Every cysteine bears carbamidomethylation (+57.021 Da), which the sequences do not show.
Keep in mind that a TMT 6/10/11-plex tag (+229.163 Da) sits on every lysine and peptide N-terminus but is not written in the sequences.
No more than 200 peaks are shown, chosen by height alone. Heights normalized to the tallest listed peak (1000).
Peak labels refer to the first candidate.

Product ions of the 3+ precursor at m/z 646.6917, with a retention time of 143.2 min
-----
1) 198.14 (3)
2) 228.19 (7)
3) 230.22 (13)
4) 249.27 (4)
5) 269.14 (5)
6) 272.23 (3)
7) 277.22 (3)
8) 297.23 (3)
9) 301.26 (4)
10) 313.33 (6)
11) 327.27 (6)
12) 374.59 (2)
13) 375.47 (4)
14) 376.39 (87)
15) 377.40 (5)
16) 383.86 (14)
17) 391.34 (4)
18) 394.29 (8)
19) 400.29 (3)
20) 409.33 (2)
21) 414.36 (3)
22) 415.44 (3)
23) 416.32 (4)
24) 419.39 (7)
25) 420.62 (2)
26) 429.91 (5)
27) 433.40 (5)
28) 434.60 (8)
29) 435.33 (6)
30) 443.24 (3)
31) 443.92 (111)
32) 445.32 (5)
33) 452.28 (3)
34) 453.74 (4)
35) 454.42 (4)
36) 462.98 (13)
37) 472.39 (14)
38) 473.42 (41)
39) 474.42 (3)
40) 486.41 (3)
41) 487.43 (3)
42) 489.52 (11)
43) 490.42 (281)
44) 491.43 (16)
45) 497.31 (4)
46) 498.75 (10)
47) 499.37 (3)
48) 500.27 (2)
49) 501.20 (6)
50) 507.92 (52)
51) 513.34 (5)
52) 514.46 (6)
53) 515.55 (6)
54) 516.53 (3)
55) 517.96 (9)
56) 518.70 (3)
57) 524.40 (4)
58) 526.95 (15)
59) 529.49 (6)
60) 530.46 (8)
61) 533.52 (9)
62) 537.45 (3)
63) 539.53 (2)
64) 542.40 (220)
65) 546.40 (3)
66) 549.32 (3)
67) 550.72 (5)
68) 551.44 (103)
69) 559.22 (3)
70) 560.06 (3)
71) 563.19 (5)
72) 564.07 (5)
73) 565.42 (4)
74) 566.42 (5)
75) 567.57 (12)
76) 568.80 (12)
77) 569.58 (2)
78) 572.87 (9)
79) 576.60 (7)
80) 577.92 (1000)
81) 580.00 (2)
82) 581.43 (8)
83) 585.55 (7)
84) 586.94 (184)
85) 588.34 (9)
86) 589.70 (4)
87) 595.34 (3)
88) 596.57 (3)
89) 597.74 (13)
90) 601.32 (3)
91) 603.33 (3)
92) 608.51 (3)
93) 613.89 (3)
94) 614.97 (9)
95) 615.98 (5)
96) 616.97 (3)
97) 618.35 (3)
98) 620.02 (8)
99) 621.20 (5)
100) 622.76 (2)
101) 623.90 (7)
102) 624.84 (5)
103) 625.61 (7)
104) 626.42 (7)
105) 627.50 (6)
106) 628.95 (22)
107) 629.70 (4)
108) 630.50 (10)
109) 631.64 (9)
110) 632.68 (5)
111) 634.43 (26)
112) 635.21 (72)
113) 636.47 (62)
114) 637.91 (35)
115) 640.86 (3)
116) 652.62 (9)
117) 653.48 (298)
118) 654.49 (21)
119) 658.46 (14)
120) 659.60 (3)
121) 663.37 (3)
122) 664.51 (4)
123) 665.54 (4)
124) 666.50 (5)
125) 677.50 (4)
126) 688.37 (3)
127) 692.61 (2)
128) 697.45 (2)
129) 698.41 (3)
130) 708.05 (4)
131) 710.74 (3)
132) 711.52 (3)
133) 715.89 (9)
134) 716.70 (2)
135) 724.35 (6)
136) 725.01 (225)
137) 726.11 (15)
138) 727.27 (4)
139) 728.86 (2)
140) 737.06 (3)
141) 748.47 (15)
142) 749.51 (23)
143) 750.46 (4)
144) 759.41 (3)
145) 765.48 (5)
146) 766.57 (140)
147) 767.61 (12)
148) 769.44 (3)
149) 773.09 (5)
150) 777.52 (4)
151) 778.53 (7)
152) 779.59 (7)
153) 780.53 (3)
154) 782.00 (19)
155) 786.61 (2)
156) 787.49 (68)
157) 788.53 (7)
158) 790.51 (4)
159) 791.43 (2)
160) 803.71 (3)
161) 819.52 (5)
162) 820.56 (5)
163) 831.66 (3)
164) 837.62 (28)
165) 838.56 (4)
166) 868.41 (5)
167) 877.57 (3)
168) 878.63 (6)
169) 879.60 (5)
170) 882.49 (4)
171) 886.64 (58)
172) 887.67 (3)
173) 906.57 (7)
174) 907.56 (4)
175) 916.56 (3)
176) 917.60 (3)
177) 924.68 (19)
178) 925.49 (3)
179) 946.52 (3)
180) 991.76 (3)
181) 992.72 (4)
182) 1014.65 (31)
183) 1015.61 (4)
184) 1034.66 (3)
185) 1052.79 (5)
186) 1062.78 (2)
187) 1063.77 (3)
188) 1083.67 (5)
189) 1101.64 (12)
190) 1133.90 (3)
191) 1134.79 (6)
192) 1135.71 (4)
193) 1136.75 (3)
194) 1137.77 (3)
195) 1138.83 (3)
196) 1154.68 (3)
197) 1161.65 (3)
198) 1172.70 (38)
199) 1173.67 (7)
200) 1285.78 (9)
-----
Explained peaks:
m/z 376.39: y1 +K
m/z 490.42: y2 +N
m/z 653.48: y3 +Y
m/z 766.57: y4 +L
m/z 837.62: y5 +A
m/z 787.49: b5
m/z 886.64: b6 +V
m/z 443.92: b6++
m/z 1014.65: b7 +Q
m/z 507.92: b7++
m/z 551.44: b8++ +S
m/z 1172.70: b9 +A
m/z 586.94: b9++
m/z 725.01: b11++ +LY
m/z 473.42: y2-NH3
m/z 636.47: y3-NH3
m/z 749.51: y4-NH3
m/z 542.40: b8-H2O++
m/z 577.92: b9-H2O++
m/z 634.43: b10-H2O++
m/z 377.40: y1 M+1
m/z 474.42: y2-NH3 M+1
m/z 491.43: y2 M+1
m/z 654.49: y3 M+1
m/z 750.46: y4-NH3 M+1
m/z 767.61: y4 M+1
m/z 788.53: b5 M+1
m/z 838.56: y5 M+1
m/z 887.67: b6 M+1
m/z 1015.61: b7 M+1
m/z 1173.67: b9 M+1
Putative IDs: {"ADLEEVQSALYNK": "99%"}
Modifications: only the fixed ones
Calculated mass: 1937.0512 Da
Bond coverage: 8 of 12
Protein match: Kinesin-like protein KIF15 (KIF15, Q9NS87)
Species: Homo sapiens
Residues whose order the peaks leave open: A1-E5

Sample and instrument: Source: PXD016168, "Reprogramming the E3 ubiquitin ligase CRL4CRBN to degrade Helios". The sample analysed here came from Homo sapiens. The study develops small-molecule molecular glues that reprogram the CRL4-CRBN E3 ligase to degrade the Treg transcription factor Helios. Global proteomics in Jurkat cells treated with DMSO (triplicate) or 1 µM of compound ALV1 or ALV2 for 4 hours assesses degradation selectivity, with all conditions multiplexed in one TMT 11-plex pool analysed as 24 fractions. Sample conditions: run type: fraction series; strain: Jurkat; material: cells; health: T-cell acute lymphoblastic leukemia cell line; time: 4 hours; tmt channels: vehicle (DMSO) x3, ALV1 1 µM, ALV2 1 µM; fraction: 18. Digested with trypsin. Fragmentation by CID; spectra measured on Orbitrap Fusion Lumos. Fragment m/z values are accurate only to about 0.5.